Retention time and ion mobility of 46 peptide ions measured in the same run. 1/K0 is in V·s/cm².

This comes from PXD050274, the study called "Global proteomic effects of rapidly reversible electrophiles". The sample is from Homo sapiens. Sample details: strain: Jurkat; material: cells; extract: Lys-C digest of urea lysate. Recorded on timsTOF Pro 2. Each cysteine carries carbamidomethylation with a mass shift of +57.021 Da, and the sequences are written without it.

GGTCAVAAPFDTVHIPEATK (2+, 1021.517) RT 33.7 min; 1/K0 = 1.233
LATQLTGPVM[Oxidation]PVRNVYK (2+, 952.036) RT 28.5 min; 1/K0 = 1.139
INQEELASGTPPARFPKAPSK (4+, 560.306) RT 25.4 min; 1/K0 = 0.880
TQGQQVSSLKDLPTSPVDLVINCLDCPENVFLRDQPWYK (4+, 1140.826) RT 51.3 min; 1/K0 = 0.998
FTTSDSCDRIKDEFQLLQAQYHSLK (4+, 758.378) RT 38.1 min; 1/K0 = 0.982
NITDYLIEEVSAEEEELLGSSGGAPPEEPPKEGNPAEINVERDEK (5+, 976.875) RT 50.9 min; 1/K0 = 1.144
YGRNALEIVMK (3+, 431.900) RT 29.5 min; 1/K0 = 0.759
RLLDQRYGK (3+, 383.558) RT 17.3 min; 1/K0 = 0.710
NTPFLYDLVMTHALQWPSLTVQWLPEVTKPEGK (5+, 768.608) RT 55.8 min; 1/K0 = 0.971
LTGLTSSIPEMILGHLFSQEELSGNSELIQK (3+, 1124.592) RT 54.6 min; 1/K0 = 1.108
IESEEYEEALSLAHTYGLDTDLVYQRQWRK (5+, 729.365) RT 42.7 min; 1/K0 = 0.937
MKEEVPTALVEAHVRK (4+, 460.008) RT 25.0 min; 1/K0 = 0.731
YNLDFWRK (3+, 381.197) RT 32.8 min; 1/K0 = 0.712
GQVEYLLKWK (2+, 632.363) RT 33.2 min; 1/K0 = 0.979
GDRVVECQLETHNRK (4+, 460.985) RT 16.0 min; 1/K0 = 0.712
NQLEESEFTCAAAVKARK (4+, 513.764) RT 24.5 min; 1/K0 = 0.782
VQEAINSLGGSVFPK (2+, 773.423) RT 34.3 min; 1/K0 = 1.038
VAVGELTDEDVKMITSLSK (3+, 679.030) RT 40.1 min; 1/K0 = 0.945
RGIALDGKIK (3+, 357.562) RT 20.8 min; 1/K0 = 0.708
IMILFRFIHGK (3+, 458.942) RT 38.5 min; 1/K0 = 0.744
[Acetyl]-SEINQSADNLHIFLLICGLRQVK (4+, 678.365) RT 38.9 min; 1/K0 = 0.882
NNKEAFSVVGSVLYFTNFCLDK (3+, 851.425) RT 49.8 min; 1/K0 = 1.101
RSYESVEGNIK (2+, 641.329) RT 19.1 min; 1/K0 = 0.935
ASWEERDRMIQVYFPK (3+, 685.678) RT 33.9 min; 1/K0 = 0.925
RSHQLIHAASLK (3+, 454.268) RT 16.1 min; 1/K0 = 0.767
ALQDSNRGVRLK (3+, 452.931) RT 16.9 min; 1/K0 = 0.755
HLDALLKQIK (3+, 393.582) RT 27.4 min; 1/K0 = 0.754
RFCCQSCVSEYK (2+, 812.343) RT 19.8 min; 1/K0 = 1.043
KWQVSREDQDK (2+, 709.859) RT 15.1 min; 1/K0 = 0.933
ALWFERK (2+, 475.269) RT 28.1 min; 1/K0 = 0.827
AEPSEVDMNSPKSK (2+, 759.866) RT 17.4 min; 1/K0 = 0.991
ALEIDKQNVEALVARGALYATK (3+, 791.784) RT 39.3 min; 1/K0 = 1.059
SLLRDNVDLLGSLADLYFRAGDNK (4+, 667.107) RT 49.3 min; 1/K0 = 0.896
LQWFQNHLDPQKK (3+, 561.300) RT 27.8 min; 1/K0 = 0.820
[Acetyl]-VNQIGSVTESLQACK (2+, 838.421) RT 38.0 min; 1/K0 = 1.128
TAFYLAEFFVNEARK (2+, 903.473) RT 45.4 min; 1/K0 = 1.168
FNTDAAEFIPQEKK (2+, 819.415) RT 29.9 min; 1/K0 = 1.090
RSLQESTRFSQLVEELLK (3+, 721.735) RT 43.4 min; 1/K0 = 0.897
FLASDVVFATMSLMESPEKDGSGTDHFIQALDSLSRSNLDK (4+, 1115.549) RT 54.7 min; 1/K0 = 1.250
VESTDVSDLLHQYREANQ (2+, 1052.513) RT 33.4 min; 1/K0 = 1.159
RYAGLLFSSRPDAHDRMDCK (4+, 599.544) RT 24.3 min; 1/K0 = 0.860
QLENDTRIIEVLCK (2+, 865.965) RT 33.6 min; 1/K0 = 1.159
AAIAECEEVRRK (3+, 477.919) RT 15.4 min; 1/K0 = 0.739
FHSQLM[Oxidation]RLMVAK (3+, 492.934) RT 25.3 min; 1/K0 = 0.786
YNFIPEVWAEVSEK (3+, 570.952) RT 45.7 min; 1/K0 = 0.854
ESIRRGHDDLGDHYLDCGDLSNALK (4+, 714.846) RT 28.6 min; 1/K0 = 0.935